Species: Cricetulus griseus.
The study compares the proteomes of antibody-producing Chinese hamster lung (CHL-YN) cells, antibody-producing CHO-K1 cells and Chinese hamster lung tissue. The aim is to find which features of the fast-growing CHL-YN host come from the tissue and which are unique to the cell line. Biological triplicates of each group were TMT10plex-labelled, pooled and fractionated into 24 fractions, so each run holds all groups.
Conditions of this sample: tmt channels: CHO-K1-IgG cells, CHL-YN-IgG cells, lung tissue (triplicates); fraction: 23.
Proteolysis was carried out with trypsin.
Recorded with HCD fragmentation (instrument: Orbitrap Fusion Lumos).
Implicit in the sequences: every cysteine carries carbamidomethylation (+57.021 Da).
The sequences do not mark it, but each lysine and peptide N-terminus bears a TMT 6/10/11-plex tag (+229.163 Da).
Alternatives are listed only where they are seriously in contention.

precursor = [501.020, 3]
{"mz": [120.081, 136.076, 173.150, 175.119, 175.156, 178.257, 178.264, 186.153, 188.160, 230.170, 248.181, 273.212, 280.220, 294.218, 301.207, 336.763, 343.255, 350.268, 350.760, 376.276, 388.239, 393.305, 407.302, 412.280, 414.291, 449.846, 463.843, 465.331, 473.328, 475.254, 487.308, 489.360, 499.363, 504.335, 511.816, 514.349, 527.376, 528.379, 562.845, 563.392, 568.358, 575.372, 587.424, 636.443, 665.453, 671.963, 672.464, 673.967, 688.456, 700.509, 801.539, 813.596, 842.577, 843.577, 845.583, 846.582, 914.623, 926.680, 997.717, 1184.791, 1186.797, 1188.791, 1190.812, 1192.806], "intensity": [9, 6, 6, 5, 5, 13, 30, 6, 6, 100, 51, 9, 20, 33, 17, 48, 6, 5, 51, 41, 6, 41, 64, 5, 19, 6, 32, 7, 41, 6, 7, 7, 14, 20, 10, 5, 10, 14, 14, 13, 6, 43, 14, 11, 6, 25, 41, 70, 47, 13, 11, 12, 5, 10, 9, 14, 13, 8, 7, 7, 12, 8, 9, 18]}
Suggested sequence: KLILAQK (prob. 99%)
Molecular formula: C62[13C]12H132N13[15N]3O15
Calculated mass: 1500.0372 Da
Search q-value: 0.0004
Residues whose order the peaks leave open: none
Labelled peaks: [(376.28, "y1"), (504.34, "y2"), (575.37, "y3"), (688.46, "y4"), (801.54, "y5"), (914.62, "y6"), (587.42, "b1"), (294.22, "b1^2+"), (700.51, "b2"), (350.76, "b2^2+"), (813.60, "b3"), (407.30, "b3^2+"), (926.68, "b4"), (463.84, "b4^2+"), (997.72, "b5"), (499.36, "b5^2+"), (563.39, "b6^2+"), (487.31, "y2-17"), (230.17, "intact tag")]